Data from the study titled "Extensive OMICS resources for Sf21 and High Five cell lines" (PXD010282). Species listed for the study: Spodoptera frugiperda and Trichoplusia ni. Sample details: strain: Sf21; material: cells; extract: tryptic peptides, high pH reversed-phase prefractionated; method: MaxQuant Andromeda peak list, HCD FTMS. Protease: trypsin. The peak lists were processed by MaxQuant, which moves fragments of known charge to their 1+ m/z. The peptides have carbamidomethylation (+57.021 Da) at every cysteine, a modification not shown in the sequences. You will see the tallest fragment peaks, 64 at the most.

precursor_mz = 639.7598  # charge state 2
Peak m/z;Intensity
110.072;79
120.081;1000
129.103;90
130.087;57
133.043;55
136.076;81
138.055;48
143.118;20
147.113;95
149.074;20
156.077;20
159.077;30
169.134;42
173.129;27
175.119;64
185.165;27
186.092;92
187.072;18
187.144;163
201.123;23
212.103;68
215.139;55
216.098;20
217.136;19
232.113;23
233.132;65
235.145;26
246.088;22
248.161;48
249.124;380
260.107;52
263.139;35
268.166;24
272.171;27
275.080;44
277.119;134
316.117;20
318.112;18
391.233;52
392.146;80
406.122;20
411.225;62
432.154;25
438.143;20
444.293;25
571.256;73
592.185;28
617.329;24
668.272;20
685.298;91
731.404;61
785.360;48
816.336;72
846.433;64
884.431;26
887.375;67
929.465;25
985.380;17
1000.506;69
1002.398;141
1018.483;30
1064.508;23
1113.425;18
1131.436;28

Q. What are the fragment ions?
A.
147.113,y1 +K
248.161,y2 +T
411.225,y3 +Y
571.256,y4 +C
685.298,y5 +N
816.336,y6 +M
887.375,y7 +A
1002.398,y8 +D
1131.436,y9 +E
277.119,b2 +FE
392.146,b3 +D
129.103,y1-H2O
130.087,y1-NH3
668.272,y5-NH3
985.380,y8-NH3
1113.425,y9-H2O
249.124,a2
159.077,internal DA-CO
187.072,internal DA
246.088,internal MN
275.080,internal NC
316.117,internal EDA
318.112,internal DAM
406.122,internal MNC
432.154,internal DAMN
438.143,internal NCY
120.081,immonium F
133.043,immonium C(cam)
136.076,immonium Y

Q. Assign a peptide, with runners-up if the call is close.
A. FEDAMNCYTK
Conf.: 99%

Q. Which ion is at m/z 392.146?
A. The ion b3 gives the peak at m/z 392.146; it corresponds to the first 3 residues (FED), charge 1+.